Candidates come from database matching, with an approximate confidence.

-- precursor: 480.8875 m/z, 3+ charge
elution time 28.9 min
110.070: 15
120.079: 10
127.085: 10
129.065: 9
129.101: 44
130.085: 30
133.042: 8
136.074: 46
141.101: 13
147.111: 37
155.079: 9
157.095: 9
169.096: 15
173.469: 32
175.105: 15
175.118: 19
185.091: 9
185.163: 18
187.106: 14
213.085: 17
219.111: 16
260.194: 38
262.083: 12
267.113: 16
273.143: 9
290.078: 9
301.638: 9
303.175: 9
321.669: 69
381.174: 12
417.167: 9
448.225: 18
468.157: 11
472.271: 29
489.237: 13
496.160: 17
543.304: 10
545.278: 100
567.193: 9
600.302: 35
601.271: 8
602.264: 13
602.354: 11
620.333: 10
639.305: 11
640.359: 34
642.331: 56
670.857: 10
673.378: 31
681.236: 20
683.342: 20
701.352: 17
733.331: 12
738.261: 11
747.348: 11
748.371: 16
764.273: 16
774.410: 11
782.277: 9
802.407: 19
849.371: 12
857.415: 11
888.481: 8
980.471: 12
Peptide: QC[Carbamidomethyl]SHAGGTPPSWR
Confidence: high, 90%
PTMs: carbamidomethylation on C2 | Elemental formula: C60H89N21O19S | Calculated monoisotopic mass: 1439.6364 Da | Backbone bonds with an ion: 5 of 12 | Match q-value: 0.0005 | Residues the ladder does not order: Q1-A5, G6-T8, S11-W12
Peak annotations: 175.118 y_1 +R; 448.225 y_3 +SW; 545.278 y_4 +P; 273.143 y_4^2; 642.331 y_5 +P; 321.669 y_5^2; 857.415 y_8 +GGT; 496.160 b_4-17; 567.193 b_5-17; 681.236 b_7-17; 782.277 b_8-17; 110.070 Imm-H; 133.042 Imm-C(cam)

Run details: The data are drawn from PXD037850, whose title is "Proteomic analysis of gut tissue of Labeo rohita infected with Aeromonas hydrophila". This one is from Labeo rohita. The proteins were cleaved with trypsin. Run on Orbitrap Fusion, fragmented with HCD.